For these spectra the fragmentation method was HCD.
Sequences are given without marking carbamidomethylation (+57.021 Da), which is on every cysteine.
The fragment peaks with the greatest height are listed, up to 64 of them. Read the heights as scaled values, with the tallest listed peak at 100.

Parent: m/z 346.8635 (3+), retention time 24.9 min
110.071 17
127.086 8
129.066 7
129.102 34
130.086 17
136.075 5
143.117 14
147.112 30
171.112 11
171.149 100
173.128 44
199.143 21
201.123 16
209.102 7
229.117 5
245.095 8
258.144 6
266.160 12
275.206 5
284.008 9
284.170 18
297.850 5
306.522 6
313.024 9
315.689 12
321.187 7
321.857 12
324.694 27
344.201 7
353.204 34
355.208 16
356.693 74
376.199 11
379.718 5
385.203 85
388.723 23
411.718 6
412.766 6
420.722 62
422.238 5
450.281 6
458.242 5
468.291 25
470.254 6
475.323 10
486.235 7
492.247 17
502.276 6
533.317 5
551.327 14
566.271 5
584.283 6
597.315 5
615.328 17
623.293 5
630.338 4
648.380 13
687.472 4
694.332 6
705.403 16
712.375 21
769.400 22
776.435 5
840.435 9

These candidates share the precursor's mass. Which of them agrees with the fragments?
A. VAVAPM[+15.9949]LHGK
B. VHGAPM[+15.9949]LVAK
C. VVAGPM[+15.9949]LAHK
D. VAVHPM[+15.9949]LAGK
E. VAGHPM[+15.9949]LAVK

Choice C, VVAGPM[+15.9949]LAHK. The b and y ions that match come to 5 for A, 2 for B, 13 for C, 5 for D and 3 for E.

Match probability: 99%
Peak assignments: imm(H) at 110.071; int AG at 129.066; y1-H2O at 129.102; y1-NH3 at 130.086; int VA-CO at 143.117; y1 at 147.112; int VA at 171.112; a2 at 171.149; b2 at 199.143; int AH at 209.102; int PM[+15.9949] at 245.095; y2-H2O at 266.160; y2 at 284.170; y6-CH4SO++ at 324.694; y7-CH4SO++ at 353.204; y3 at 355.208; y6++ at 356.693; y7++ at 385.203; y8-CH4SO++ at 388.723; y8++ at 420.722; y4-H2O at 450.281; y4 at 468.291; y9++ at 470.254; y5-CH4SO at 551.327; int PM[+15.9949]LAH at 566.271; y5 at 615.328; y6-CH4SO at 648.380; y7-CH4SO at 705.403; y6 at 712.375; y7 at 769.400; y8-CH4SO at 776.435; y8 at 840.435